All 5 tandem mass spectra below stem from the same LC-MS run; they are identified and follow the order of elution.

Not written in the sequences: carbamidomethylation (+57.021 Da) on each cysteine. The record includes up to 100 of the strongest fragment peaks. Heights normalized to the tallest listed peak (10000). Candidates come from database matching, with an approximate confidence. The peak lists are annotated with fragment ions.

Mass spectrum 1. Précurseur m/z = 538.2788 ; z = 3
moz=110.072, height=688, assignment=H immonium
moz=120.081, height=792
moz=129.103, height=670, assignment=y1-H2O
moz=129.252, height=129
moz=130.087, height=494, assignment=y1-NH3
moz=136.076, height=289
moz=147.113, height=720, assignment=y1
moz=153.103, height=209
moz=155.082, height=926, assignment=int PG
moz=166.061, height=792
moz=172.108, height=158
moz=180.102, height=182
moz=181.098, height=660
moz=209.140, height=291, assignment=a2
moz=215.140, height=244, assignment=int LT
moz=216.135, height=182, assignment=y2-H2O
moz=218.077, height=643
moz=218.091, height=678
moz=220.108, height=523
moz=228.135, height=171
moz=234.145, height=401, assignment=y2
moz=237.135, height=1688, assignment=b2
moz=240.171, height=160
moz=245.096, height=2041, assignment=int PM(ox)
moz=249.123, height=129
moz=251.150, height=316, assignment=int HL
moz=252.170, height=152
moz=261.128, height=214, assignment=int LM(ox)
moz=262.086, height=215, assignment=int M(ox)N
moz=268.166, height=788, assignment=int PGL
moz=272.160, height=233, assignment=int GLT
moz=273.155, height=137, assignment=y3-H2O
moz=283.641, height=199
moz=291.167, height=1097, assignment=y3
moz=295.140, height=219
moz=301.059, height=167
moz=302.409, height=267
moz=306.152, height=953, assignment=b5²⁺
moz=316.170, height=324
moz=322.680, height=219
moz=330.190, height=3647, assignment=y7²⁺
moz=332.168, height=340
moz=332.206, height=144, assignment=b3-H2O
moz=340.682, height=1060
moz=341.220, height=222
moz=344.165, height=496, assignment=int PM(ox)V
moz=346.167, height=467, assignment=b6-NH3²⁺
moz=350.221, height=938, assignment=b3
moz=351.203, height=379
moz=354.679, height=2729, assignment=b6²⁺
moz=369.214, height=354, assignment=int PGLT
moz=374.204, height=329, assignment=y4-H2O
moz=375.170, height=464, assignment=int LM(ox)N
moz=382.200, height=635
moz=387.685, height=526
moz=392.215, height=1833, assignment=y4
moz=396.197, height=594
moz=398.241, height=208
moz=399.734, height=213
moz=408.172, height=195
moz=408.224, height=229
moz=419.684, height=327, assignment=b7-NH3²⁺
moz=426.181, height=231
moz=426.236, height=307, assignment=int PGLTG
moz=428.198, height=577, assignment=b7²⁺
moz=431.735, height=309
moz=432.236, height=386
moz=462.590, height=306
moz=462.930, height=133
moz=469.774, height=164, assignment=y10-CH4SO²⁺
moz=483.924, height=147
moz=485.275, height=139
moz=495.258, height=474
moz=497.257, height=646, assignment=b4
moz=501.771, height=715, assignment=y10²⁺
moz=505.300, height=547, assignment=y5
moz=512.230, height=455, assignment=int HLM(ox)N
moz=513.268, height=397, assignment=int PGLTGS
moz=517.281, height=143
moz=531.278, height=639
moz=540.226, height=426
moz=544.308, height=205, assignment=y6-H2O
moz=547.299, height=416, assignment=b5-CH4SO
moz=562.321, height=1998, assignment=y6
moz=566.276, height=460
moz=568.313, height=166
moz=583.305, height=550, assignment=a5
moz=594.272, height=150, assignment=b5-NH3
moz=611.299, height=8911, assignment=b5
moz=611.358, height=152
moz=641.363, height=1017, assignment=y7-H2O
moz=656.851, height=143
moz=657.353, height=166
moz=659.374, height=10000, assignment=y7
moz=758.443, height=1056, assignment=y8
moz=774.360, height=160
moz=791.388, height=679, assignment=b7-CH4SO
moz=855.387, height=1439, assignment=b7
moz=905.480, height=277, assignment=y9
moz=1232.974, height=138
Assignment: VHLM(ox)NPM(ox)VPGLTGSK
Match confidence: near certain
Explained intensity: 77% | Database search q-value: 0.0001 | Source protein: Tyrosine--tRNA ligase, cytoplasmic (YARS1, P54577)

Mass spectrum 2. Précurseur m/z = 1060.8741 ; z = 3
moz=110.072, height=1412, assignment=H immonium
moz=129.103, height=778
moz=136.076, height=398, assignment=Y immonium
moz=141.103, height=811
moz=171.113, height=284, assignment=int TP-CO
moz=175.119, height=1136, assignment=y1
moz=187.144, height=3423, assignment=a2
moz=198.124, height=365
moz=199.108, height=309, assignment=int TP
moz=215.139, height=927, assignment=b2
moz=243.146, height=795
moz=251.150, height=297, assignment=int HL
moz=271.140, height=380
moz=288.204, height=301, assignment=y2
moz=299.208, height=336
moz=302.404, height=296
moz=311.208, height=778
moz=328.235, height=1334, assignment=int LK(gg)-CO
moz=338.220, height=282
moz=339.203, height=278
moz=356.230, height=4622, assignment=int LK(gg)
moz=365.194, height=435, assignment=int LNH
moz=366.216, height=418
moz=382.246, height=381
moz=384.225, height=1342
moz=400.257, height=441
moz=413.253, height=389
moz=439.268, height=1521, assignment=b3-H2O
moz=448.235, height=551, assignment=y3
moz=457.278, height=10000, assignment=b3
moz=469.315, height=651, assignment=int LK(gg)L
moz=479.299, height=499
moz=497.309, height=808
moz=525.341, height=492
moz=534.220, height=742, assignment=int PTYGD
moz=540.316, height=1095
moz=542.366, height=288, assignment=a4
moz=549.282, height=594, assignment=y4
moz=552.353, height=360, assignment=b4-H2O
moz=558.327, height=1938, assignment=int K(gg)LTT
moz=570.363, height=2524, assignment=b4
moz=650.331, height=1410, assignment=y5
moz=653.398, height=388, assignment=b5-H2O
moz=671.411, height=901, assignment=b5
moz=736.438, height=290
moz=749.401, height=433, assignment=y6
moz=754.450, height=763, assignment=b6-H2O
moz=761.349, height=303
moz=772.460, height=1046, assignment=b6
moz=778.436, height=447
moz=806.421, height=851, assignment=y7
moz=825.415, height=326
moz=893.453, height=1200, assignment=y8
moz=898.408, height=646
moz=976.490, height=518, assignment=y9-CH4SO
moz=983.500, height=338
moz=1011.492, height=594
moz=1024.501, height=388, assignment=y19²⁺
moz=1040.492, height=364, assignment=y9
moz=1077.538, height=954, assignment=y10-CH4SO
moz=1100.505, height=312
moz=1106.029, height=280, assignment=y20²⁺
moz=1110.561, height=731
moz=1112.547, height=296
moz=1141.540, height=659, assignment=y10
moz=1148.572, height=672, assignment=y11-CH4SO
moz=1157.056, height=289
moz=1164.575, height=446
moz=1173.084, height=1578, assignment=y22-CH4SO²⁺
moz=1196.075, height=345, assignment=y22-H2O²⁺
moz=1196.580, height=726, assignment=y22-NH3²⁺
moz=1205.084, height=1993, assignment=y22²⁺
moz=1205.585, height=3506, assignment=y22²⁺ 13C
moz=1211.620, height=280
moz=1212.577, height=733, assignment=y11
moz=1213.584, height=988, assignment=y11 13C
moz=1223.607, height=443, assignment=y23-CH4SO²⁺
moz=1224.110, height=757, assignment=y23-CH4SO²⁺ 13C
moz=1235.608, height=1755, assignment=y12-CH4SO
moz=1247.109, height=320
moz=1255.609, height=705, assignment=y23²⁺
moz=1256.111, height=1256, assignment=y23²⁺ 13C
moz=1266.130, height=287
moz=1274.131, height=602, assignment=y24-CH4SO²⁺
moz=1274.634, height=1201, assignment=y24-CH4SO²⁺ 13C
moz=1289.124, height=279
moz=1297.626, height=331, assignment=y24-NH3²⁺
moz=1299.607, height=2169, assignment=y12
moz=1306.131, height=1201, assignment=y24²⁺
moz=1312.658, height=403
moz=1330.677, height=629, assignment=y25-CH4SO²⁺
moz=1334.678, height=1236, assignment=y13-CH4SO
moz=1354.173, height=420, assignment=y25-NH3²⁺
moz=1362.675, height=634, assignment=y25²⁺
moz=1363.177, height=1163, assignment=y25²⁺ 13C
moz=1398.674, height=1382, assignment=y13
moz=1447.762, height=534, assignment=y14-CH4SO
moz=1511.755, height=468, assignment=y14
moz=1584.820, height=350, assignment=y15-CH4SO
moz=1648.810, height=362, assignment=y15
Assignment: TLK(gg)LTTPTYGDLNHLVSATM(ox)SGVTTCLR
Match confidence: near certain
Explained intensity: 80% | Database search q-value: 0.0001

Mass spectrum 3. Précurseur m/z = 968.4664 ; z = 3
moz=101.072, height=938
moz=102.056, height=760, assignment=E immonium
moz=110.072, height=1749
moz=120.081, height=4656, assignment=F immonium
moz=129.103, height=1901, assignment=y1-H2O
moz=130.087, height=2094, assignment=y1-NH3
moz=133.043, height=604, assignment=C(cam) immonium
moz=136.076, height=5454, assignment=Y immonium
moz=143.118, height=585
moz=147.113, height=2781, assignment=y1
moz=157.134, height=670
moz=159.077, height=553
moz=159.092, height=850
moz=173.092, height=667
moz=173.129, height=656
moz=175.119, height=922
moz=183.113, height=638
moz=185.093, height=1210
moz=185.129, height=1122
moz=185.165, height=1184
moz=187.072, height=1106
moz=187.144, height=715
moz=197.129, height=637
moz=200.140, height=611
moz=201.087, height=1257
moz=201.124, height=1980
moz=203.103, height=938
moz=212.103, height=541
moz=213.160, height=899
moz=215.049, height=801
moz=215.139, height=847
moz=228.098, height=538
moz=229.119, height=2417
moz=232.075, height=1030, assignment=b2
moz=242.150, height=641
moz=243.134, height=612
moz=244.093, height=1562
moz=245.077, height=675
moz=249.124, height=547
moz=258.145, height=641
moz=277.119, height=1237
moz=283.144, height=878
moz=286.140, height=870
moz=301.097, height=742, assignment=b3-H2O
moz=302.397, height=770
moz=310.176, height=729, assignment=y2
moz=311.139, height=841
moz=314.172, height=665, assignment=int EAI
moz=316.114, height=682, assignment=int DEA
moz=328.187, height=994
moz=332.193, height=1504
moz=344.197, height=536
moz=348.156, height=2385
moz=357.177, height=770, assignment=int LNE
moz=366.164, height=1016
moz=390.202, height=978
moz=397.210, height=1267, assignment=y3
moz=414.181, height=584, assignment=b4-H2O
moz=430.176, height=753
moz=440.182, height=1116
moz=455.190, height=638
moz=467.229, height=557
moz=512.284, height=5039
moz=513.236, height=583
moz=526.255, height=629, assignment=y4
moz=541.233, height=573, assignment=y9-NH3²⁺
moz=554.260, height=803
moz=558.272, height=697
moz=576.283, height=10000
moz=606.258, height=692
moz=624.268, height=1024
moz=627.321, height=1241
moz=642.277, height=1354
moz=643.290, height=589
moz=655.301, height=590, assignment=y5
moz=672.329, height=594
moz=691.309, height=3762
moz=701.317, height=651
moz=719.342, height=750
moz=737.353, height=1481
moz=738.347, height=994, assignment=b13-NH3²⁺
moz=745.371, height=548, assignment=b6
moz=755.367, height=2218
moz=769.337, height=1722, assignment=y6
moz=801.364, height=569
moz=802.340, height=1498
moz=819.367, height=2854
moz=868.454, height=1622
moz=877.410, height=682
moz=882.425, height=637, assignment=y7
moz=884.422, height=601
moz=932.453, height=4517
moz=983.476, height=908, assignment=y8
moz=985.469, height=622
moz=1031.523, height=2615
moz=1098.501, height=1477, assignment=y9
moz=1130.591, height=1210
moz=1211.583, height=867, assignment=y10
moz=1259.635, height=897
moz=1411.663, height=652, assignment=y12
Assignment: ACSLAK(gg)TAFDEAIAELDTLNEESYK
Match confidence: very likely
Explained intensity: 27% | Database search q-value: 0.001 | Source protein: 14-3-3 protein beta/alpha (YWHAB, P31946)

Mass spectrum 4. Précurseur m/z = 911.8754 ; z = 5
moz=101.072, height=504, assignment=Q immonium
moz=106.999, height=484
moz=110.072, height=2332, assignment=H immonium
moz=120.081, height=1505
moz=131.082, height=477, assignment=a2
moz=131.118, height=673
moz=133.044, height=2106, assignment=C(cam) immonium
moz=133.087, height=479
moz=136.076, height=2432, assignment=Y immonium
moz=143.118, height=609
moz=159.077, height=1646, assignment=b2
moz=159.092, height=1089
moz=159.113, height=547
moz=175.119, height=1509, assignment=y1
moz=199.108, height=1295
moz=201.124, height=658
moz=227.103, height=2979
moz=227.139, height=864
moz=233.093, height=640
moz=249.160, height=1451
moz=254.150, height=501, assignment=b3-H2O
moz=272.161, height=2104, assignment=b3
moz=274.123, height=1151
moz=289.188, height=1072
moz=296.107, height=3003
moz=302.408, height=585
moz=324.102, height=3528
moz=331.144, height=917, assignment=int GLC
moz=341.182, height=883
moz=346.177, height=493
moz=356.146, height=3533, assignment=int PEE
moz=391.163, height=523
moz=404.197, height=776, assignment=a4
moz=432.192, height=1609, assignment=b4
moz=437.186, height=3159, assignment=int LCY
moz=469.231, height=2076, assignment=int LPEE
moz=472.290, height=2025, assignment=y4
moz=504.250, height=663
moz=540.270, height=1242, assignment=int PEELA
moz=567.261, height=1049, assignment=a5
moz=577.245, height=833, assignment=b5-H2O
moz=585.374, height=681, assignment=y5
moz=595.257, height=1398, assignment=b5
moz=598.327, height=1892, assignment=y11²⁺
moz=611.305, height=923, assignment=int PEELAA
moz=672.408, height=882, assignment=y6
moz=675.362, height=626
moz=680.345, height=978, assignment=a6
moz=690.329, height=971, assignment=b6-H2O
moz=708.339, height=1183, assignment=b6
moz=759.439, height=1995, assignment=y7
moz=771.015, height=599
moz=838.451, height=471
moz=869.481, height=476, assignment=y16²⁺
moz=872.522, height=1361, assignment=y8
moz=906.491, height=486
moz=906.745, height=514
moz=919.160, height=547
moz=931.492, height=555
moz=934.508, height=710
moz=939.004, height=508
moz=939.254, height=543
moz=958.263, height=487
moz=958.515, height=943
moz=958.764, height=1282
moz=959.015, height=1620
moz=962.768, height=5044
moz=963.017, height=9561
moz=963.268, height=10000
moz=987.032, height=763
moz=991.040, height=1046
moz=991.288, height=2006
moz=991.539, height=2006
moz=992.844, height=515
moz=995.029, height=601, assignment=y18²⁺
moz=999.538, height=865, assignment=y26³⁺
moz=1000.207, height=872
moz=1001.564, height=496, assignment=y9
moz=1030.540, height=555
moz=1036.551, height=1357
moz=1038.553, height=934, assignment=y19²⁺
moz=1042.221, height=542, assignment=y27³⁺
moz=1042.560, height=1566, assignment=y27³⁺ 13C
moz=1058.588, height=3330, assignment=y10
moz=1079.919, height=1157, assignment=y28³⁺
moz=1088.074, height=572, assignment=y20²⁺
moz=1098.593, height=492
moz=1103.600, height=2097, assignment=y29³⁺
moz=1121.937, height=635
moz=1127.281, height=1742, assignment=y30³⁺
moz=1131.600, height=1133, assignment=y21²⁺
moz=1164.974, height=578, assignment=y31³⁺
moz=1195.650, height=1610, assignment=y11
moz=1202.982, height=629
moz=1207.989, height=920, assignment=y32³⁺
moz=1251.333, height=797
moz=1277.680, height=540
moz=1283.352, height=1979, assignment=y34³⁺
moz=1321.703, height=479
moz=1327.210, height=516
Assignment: TGLCYLPEELAALQK(gg)LEHLSVSHNNLTTLHGELSSLPSLR
Match confidence: near certain
Explained intensity: 47% | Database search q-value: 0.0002 | Source protein: Protein flightless-1 homolog (FLII, Q13045)

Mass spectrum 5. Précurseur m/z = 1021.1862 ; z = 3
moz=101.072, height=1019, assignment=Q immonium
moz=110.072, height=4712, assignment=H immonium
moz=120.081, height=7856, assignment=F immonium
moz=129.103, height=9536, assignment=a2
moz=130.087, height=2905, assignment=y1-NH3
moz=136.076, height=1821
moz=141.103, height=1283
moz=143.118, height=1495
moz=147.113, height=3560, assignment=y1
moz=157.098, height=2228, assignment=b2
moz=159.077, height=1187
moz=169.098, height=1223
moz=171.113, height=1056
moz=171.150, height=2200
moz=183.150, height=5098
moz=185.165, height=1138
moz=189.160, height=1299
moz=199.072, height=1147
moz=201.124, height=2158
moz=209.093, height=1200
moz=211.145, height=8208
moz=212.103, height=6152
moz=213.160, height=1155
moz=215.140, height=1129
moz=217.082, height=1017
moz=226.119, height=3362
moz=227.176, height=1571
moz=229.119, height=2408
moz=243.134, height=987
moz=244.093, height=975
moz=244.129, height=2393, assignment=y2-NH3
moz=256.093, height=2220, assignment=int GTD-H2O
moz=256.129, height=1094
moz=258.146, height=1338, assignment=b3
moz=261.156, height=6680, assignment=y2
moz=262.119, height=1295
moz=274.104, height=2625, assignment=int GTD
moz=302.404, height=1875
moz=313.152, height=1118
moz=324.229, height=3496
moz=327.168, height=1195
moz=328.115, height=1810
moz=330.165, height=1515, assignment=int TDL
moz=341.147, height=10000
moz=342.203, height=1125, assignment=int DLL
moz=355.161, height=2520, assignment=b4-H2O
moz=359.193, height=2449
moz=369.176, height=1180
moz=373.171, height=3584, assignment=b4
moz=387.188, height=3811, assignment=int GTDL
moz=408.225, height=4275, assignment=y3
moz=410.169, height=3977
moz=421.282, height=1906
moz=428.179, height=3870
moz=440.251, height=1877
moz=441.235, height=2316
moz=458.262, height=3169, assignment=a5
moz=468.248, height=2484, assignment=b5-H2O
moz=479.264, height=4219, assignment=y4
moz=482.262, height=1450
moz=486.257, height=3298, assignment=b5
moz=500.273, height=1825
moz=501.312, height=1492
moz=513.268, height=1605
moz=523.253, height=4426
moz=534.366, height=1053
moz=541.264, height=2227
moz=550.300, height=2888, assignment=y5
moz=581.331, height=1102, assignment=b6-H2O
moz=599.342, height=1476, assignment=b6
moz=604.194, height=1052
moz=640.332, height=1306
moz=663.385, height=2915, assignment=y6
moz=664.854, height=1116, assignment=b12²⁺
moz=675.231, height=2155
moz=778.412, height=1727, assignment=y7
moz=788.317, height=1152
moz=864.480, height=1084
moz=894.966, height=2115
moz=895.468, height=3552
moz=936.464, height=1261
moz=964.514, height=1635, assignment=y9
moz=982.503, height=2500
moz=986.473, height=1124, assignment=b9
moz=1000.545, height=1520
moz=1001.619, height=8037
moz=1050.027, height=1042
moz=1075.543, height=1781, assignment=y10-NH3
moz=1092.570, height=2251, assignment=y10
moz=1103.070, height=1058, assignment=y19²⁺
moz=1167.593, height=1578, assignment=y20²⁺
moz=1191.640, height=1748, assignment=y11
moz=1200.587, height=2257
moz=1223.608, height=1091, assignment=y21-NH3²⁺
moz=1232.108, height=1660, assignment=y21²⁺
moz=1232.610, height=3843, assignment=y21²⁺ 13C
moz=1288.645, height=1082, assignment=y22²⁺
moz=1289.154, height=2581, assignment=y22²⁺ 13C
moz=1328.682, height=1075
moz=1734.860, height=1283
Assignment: VGTDLLEEEITKFEEHVQSVDIAAFNK
Match confidence: near certain
Explained intensity: 45% | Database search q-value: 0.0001 | Source protein: Elongation factor 1-delta (EEF1D, P29692)

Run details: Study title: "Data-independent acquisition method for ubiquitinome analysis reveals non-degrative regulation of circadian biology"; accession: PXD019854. This sample is of Homo sapiens origin. Sample details: strain: U2OS; material: cells; treatment: MG132 (proteasome inhibitor); dose: 10 µM; time: 4 h; medium: DMEM with 10% fetal bovine serum; extract: diGly (K-ε-GG) antibody enrichment; fraction: pool P1. Digestion: trypsin. Spectra were recorded on Q Exactive using HCD fragmentation.